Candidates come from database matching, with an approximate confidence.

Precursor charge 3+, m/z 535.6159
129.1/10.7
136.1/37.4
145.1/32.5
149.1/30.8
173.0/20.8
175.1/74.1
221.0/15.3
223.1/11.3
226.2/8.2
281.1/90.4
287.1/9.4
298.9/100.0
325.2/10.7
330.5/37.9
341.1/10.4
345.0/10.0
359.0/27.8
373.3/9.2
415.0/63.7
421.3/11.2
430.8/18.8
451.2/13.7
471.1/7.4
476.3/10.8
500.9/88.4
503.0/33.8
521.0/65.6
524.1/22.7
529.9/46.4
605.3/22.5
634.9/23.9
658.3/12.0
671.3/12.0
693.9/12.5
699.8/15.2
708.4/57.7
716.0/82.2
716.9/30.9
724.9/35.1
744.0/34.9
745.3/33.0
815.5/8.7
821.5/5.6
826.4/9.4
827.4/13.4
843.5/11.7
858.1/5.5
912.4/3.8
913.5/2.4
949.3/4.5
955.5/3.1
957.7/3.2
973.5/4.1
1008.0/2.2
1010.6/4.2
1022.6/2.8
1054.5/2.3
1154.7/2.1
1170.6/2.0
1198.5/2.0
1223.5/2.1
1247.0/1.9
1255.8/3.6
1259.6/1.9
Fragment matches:
ion	m/z
y1 +R	175.1
y3 +MD	421.3
y6 +PNI	745.3
y6^2	373.3
y7^2 +R	451.2
y8^2 +V	500.9
b2 +TA	173.0
b4 +FR	476.3
b5 +E	605.3
b7^2 +VR	430.8
b8 +P	957.7
b11^2 +NIM	658.3
b12^2 +D	716.0
b9-NH3	1054.5
a2	145.1
precursor-H2O^3	529.9
Hits: {"TAFREVRPNIMDR": "99%"}
PTMs: none
Theoretical neutral mass: 1603.8253 Da
Share of listed intensity explained: 34%
Cleavages seen: 9 of 12
Measured neutral mass: 1603.826 Da
Order taken from the database: T1-A2, F3-R4, N9-I10

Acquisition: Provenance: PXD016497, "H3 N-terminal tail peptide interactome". Sample species: Xenopus laevis. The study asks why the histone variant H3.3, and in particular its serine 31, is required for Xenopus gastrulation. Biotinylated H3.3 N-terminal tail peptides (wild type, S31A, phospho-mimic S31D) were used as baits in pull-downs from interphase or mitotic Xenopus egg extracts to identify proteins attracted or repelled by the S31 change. Conditions of this sample: material: egg extract; extract: biotinylated H3.3 N-terminal tail peptide pull-down, streptavidin beads. Protein digestion was performed with trypsin. Fragment spectra were generated by HCD and measured on Orbitrap Fusion. Fragments were measured at unit resolution, so match them within 0.5 m/z.